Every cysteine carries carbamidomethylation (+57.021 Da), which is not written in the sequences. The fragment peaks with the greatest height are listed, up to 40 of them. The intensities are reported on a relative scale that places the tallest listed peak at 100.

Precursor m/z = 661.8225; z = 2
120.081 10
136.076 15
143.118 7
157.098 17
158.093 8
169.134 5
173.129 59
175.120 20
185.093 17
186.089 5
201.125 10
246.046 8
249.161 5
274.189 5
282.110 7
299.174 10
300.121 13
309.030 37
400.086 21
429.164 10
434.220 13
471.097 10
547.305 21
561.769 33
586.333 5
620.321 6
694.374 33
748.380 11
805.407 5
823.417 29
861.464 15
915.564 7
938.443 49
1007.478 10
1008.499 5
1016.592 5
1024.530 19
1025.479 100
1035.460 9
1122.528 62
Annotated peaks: immonium F = 120.081, PS-CO internal = 157.098, y1-NH3 = 158.093, a2 = 173.129, y1 = 175.120, PS internal = 185.093, b2 = 201.125, y2 = 274.189, PSD-H2O internal = 282.110, PSD internal = 300.121, PSDE internal = 429.164, y3 = 434.220, y4 = 547.305, y9 2+ = 561.769, y5 = 694.374, y6-H2O = 805.407, y6 = 823.417, y7 = 938.443, y8 = 1025.479, y9 = 1122.528
Best candidate: SIPSDEFLCVR
Match confidence: 0.99
Chemical formula: C57H91N15O19S; Share of listed intensity explained: 71%; Protein: Complement C5 (C5, A0A6J2EZS2); Position in protein: 1466-1476; Taxon: Zalophus californianus; Cleavage: one end was not made by the enzyme; Order taken from the database: S1-I2

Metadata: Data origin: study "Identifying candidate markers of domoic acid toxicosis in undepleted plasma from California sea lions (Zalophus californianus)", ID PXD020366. The sample comes from Zalophus californianus. Recorded for this sample: material: plasma, undepleted. The proteins had been digested by trypsin. Acquisition instrument: Orbitrap Fusion Lumos.